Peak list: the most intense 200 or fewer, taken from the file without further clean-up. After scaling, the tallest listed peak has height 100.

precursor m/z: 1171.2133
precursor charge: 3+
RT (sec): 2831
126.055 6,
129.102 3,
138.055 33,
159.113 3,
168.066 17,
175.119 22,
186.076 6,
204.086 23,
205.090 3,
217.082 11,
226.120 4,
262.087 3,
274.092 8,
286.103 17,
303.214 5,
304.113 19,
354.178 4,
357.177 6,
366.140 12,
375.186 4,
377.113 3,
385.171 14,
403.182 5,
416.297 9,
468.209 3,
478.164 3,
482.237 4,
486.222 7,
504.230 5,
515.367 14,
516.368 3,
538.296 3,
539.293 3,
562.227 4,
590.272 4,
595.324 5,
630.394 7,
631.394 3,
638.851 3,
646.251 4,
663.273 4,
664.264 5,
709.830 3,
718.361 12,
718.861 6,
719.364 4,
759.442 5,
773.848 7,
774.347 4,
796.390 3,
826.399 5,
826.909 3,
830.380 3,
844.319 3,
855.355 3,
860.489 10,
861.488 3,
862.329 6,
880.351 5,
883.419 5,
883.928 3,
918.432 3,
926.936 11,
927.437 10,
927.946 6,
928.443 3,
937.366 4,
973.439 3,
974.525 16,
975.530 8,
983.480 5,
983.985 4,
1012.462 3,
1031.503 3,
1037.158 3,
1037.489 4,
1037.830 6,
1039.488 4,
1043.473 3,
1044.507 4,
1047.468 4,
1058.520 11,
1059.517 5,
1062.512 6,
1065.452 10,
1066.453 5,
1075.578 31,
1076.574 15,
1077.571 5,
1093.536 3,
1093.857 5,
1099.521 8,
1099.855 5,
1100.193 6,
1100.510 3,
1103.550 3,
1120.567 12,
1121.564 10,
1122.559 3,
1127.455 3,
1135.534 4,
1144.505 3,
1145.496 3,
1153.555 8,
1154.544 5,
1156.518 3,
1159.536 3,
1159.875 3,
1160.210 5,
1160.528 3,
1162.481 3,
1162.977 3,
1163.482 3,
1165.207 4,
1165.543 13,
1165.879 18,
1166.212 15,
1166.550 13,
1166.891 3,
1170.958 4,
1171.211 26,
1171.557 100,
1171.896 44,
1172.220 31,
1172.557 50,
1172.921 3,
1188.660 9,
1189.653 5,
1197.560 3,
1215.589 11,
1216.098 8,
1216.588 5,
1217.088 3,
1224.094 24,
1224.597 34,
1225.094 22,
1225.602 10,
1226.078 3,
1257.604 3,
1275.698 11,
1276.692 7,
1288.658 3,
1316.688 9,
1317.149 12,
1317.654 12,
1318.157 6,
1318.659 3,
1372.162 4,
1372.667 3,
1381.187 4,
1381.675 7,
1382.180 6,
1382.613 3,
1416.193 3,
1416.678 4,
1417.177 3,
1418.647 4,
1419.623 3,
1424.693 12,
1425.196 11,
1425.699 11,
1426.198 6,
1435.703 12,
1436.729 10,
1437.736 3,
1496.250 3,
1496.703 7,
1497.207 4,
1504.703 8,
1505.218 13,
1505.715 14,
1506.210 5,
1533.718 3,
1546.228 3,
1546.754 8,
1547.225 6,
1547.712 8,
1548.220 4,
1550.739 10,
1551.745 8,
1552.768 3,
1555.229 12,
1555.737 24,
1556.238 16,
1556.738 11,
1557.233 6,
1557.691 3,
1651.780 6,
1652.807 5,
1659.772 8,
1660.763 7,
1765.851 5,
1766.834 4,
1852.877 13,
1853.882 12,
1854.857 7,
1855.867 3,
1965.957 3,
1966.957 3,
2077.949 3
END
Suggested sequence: TDSVTC[Carbamidomethyl]SEGKPQQQISNTDC[Carbamidomethyl]SLTNTEDVLKR, probability 99%
PTMs: carbamidomethylation on C6 and carbamidomethylation on C20 | Formula: C140H235N43O58S2 | Precursor mass error: -0.6 ppm | Share of listed intensity explained: 53% | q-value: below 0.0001 | Precursor neutral mass: 3510.618 Da
Assignments: 175.119 (y1) | 303.214 (y2) | 416.297 (y3) | 515.367 (y4) | 630.394 (y5) | 759.442 (y6) | 860.489 (y7) | 974.525 (y8) | 1075.578 (y9) | 538.296 (y9++) | 1188.660 (y10) | 1275.698 (y11) | 1435.703 (y12) | 718.361 (y12++) | 1550.739 (y13) | 1651.780 (y14) | 826.399 (y14++) | 1765.851 (y15) | 883.419 (y15++) | 1852.877 (y16) | 926.936 (y16++) | 1965.957 (y17) | 983.480 (y17++) | 1224.094 (y21++) | 1381.187 (y24++) | 1424.693 (y25++) | 1504.703 (y26++) | 1555.229 (y27++) | 217.082 (b2) | 304.113 (b3) | 403.182 (b4) | 504.230 (b5) | 664.264 (b6) | 880.351 (b8) | 937.366 (b9) | 1065.452 (b10) | 1418.647 (b13) | 773.848 (b14++) | 1659.772 (b15) | 830.380 (b15++) | 1162.481 (b21++) | 1533.718 (y13-NH3) | 918.432 (y16-NH3++) | 1215.589 (y21-NH3++) | 1372.162 (y24-H2O++) | 1416.193 (y25-NH3++) | 1546.228 (y27-H2O++) | 286.103 (b3-H2O) | 385.171 (b4-H2O) | 486.222 (b5-H2O) | 646.251 (b6-H2O) | 862.329 (b8-H2O) | 1144.505 (b11-H2O) | 375.186 (a4) | 1165.207 (precursor-H2O+++) | 1165.543 (precursor-NH3+++) | 1171.211 (precursor+++) | 226.120 (PQ internal) | 262.087 (TC[Carbamidomethyl] internal) | 354.178 (PQQ internal) | 377.113 (C[Carbamidomethyl]SE internal) | 478.164 (TC[Carbamidomethyl]SE internal) | 482.237 (PQQQ internal) | 595.324 (PQQQI internal) | 516.368 (y4 iso1) | 631.394 (y5 iso1) | 718.861 (y12++ iso1) | 719.364 (y12++ iso2) | 774.347 (b14++ iso1) | 861.488 (y7 iso1) | 883.928 (y15++ iso1) | 927.437 (y16++ iso1) | 927.946 (y16++ iso2) | 928.443 (y16++ iso3) | 975.530 (y8 iso1) | 983.985 (y17++ iso1) | 1066.453 (b10 iso1) | 1076.574 (y9 iso1) | 1077.571 (y9 iso2) | 1162.977 (b21++ iso1) | 1163.482 (b21++ iso2) | 1165.879 (precursor-NH3+++ iso1) | 1166.212 (precursor-NH3+++ iso2) | 1166.550 (precursor-NH3+++ iso3) | 1189.653 (y10 iso1) | 1216.098 (y21-NH3++ iso1) | 1224.597 (y21++ iso1) | 1225.094 (y21++ iso2) | 1225.602 (y21++ iso3) | 1276.692 (y11 iso1) | 1372.667 (y24-H2O++ iso1) | 1425.196 (y25++ iso1) | 1425.699 (y25++ iso2) | 1426.198 (y25++ iso3) | 1551.745 (y13 iso1) | 1555.737 (y27++ iso1) | 1556.238 (y27++ iso2) | 1556.738 (y27++ iso3) | 1660.763 (b15 iso1) | 1853.882 (y16 iso1) | 1966.957 (y17 iso1)

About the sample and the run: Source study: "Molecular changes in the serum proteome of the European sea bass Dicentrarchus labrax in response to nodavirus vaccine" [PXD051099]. Organism of origin: Dicentrarchus labrax. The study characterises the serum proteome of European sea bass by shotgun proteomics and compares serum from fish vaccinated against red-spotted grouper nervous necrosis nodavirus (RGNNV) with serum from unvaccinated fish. Recorded for this sample: material: blood serum. Peptides were generated by digestion with trypsin. Data acquired on Orbitrap Exploris 480.